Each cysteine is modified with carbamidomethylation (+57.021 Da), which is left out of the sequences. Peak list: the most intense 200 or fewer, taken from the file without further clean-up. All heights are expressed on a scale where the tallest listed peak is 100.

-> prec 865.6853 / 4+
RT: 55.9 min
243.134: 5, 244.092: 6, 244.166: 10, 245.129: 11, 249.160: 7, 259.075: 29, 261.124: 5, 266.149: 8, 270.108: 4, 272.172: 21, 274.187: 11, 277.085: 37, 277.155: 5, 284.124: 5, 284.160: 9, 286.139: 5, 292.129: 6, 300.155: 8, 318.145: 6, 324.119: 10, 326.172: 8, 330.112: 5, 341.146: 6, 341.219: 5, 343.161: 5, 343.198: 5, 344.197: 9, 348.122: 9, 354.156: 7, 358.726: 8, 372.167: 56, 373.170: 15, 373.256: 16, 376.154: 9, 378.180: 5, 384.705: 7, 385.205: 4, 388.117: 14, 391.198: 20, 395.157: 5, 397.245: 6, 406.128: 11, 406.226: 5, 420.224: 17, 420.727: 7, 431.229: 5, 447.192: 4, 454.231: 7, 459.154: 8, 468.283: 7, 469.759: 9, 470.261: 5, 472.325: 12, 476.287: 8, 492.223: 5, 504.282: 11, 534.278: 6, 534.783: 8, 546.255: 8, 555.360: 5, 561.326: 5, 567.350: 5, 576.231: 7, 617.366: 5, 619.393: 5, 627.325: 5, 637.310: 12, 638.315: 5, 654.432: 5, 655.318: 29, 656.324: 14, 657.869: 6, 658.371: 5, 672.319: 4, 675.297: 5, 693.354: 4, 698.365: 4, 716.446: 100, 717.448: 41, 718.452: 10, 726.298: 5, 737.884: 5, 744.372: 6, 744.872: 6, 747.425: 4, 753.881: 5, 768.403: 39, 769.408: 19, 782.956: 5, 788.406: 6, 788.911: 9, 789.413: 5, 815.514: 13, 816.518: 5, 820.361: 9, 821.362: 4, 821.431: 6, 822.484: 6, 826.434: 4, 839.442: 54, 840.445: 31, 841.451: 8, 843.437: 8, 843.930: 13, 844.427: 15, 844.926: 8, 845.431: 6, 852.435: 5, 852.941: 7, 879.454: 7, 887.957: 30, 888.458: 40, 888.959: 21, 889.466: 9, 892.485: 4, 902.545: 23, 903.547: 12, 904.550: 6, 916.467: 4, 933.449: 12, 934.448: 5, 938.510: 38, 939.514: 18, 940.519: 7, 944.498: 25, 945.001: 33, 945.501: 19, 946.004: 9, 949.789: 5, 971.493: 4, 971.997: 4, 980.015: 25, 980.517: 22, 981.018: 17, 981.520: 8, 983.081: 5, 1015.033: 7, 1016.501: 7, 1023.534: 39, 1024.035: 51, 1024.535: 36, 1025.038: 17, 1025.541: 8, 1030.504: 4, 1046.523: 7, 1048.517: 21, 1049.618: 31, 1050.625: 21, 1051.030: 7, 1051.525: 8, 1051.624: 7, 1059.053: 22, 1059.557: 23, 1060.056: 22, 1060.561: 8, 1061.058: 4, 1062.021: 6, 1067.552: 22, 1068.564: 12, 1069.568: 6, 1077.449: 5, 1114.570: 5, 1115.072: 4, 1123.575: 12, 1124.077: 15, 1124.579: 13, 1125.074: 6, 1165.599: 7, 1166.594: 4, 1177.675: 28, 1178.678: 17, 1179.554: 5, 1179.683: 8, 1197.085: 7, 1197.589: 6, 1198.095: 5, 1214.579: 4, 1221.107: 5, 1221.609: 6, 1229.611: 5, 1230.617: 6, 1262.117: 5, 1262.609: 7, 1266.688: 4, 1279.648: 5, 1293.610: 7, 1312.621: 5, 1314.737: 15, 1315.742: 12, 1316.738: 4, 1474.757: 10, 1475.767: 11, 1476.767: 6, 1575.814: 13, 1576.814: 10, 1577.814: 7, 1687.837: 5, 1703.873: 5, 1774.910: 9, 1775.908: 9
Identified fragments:
mz,ion
274.19,y(2)
373.26,y(3)
472.33,y(4)
619.39,y(5)
716.45,y(6)
358.73,y(6)^2+
815.51,y(7)
902.55,y(8)
1049.62,y(9)
1177.68,y(10)
1314.74,y(11)
657.87,y(11)^2+
1474.76,y(12)
737.88,y(12)^2+
1575.81,y(13)
788.41,y(13)^2+
1703.87,y(14)
852.44,y(14)^2+
1774.91,y(15)
887.96,y(15)^2+
944.50,y(16)^2+
980.02,y(17)^2+
1023.53,y(18)^2+
1059.05,y(19)^2+
1123.58,y(20)^2+
1197.09,y(21)^2+
372.17,b(3)
655.32,b(6)
768.40,b(7)
384.71,b(7)^2+
839.44,b(8)
420.22,b(8)^2+
938.51,b(9)
469.76,b(9)^2+
1067.55,b(10)
534.28,b(10)^2+
1214.58,b(11)
672.32,b(12)^2+
843.44,y(14)-H2O^2+
843.93,y(14)-NH3^2+
1114.57,y(20)-H2O^2+
354.16,b(3)-H2O
637.31,b(6)-H2O
821.43,b(8)-H2O
627.33,a(6)
245.13,internal FP
259.08,internal EM(ox)-H2O
266.15,internal PSV-H2O
277.09,internal EM(ox)
284.16,internal PSV
300.16,internal AVE
330.11,internal M(ox)EA-H2O
343.20,internal ASAI
344.20,internal VPF
348.12,internal M(ox)EA
376.15,internal VEM(ox)
388.12,internal EM(ox)E-H2O
397.25,internal PSVI
406.13,internal EM(ox)E
431.23,internal FPSV
447.19,internal AVEM(ox)
468.28,internal PSVIA
567.35,internal PSVIAV
373.17,b(3) iso1
385.21,b(7)^2+ iso1
420.73,b(8)^2+ iso1
470.26,b(9)^2+ iso1
638.32,b(6)-H2O iso1
656.32,b(6) iso1
658.37,y(11)^2+ iso1
717.45,y(6) iso1
718.45,y(6) iso2
769.41,b(7) iso1
788.91,y(13)^2+ iso1
789.41,y(13)^2+ iso2
816.52,y(7) iso1
840.45,b(8) iso1
841.45,b(8) iso2
844.43,y(14)-NH3^2+ iso1
844.93,y(14)-NH3^2+ iso2
845.43,y(14)-NH3^2+ iso3
852.94,y(14)^2+ iso1
888.46,y(15)^2+ iso1
888.96,y(15)^2+ iso2
889.47,y(15)^2+ iso3
903.55,y(8) iso1
904.55,y(8) iso2
939.51,b(9) iso1
940.52,b(9) iso2
945.00,y(16)^2+ iso1
945.50,y(16)^2+ iso2
946.00,y(16)^2+ iso3
980.52,y(17)^2+ iso1
981.02,y(17)^2+ iso2
981.52,y(17)^2+ iso3
1024.04,y(18)^2+ iso1
1024.54,y(18)^2+ iso2
1025.04,y(18)^2+ iso3
1050.63,y(9) iso1
1051.62,y(9) iso2
1059.56,y(19)^2+ iso1
1060.06,y(19)^2+ iso2
1060.56,y(19)^2+ iso3
1068.56,b(10) iso1
1069.57,b(10) iso2
1115.07,y(20)-H2O^2+ iso1
1124.08,y(20)^2+ iso1
1124.58,y(20)^2+ iso2
1125.07,y(20)^2+ iso3
1178.68,y(10) iso1
1179.68,y(10) iso2
1197.59,y(21)^2+ iso1
1198.10,y(21)^2+ iso2
1315.74,y(11) iso1
1316.74,y(11) iso2
1475.77,y(12) iso1
1476.77,y(12) iso2
1576.81,y(13) iso1
1577.81,y(13) iso2
1775.91,y(15) iso1
Putative IDs:
1. SHFPSVIAVEM(ox)EASAIAQTCHQFSVPFVVVR, 99%
Formula: C155H239N41O45S2; Theoretical neutral mass: 3458.7115 Da; Backbone bonds with an ion: 25 of 30; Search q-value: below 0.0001; Protein's organism: Aliivibrio salmonicida; Order taken from the database: S1-F3, P4-V6, V30-R31

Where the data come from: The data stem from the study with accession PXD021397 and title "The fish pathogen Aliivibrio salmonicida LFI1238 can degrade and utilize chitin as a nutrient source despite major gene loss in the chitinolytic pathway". The sample was taken from Aliivibrio salmonicida LFI1238. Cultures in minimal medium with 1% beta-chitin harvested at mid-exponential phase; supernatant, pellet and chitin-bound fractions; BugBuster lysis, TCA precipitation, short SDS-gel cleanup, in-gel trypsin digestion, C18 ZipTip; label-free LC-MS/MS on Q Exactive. Sample details: strain: LFI1238; medium: minimal medium with 1% beta-chitin as sole carbon source; time: mid-exponential phase. Digestion was done with trypsin. The measurements used Q Exactive as the mass spectrometer and HCD for fragmentation.